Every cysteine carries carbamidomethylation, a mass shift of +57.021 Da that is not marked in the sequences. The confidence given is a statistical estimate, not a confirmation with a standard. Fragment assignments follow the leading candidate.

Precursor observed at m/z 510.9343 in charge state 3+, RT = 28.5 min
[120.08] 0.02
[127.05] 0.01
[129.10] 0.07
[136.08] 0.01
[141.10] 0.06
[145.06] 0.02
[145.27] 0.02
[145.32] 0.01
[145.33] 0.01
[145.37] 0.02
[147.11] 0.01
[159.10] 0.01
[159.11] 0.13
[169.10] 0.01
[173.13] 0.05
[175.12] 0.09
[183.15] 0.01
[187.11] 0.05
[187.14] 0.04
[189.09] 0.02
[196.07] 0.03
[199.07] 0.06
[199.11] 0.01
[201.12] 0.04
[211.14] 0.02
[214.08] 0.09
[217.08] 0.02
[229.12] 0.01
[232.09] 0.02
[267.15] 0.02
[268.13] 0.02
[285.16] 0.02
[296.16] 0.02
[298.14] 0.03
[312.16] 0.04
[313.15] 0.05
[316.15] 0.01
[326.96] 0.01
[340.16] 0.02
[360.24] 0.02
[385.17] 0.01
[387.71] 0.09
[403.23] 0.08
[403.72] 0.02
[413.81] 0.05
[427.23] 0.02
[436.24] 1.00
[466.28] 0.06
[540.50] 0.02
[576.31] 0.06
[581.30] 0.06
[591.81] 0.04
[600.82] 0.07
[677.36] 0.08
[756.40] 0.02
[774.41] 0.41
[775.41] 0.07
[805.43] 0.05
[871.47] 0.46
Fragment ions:
175.12	y1
360.24	y3
576.31	y5
677.36	y6
774.41	y7
387.71	y7^2+
871.47	y8
436.24	y8^2+
600.82	y11^2+
145.06	b2
232.09	b3
756.40	y7-H2O
427.23	y8-H2O^2+
591.81	y11-H2O^2+
127.05	b2-H2O
214.08	b3-H2O
313.15	b4-H2O
159.11	int. SV-CO
169.10	int. SV-H2O
173.13	int. SL-CO
183.15	int. LP-CO
187.11	int. SV
189.09	int. TS
199.07	int. ES-H2O
199.11	int. PT
201.12	int. SL
211.14	int. LP
217.08	int. ES
229.12	int. VE
296.16	int. PPT
298.14	int. SVE-H2O
316.15	int. SVE
Proposed peptides:
#1 GSSVESLPPTSEGKR	confident
PTMs: none
Precursor mass error: +8.2 ppm
Bonds covered: 9 of 14
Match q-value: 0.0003
Measured neutral mass: 1529.781 Da

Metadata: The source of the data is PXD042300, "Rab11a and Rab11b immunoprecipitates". In terms of species, the sample is from Homo sapiens. The sample: strain: HEK293T; material: cell lysate immunoprecipitate; genotype: transient overexpression of 3xFLAG-RAB11A; treatment: pull-down bait: FLAG-RAB11A; extract: anti-FLAG M2 immunoprecipitate, SDS-PAGE in-gel trypsin digest. The proteins were cleaved with trypsin. Instrument used: Q Exactive HF. Fragmentation used: HCD.